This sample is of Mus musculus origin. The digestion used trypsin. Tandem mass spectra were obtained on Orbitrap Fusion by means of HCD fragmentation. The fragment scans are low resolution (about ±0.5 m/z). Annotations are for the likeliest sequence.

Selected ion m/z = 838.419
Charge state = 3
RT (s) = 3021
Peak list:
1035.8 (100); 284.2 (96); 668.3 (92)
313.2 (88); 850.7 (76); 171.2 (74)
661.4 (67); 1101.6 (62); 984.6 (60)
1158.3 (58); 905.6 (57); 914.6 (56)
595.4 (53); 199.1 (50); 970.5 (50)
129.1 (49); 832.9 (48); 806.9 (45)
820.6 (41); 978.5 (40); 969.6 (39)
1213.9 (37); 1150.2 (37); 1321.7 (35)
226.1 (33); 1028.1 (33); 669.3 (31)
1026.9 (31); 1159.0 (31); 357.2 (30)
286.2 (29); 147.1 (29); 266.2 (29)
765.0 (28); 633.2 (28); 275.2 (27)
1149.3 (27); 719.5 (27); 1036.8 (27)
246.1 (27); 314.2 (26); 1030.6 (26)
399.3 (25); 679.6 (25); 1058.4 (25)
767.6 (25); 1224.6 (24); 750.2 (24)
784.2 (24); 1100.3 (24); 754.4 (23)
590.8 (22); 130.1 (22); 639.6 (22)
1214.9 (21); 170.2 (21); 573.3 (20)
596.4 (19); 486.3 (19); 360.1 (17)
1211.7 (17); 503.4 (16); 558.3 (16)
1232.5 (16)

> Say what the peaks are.
129.1 = y1-H2O; 147.1 = y1; 171.2 = a2; 199.1 = b2; 266.2 = y2-H2O; 284.2 = y2; 313.2 = b3; 399.3 = y3; 558.3 = b5; 595.4 = y5; 596.4 = y5+i; 668.3 = b6-H2O; 669.3 = b6-H2O+i; 806.9 = y15^2; 850.7 = y16^2; 914.6 = y17^2; 978.5 = y18^2; 984.6 = y9; 1035.8 = y19^2; 1058.4 = b20^2; 1149.3 = y21-H2O^2; 1158.3 = y21^2

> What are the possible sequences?
VVNMNQQSDTADLLGGFKPVDHK [secure]

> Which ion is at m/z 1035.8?
Peak at m/z 1035.8, assigned y19^2: the last 19 residues (NQQSDTADLLGGFKPVDHK), charge 2+.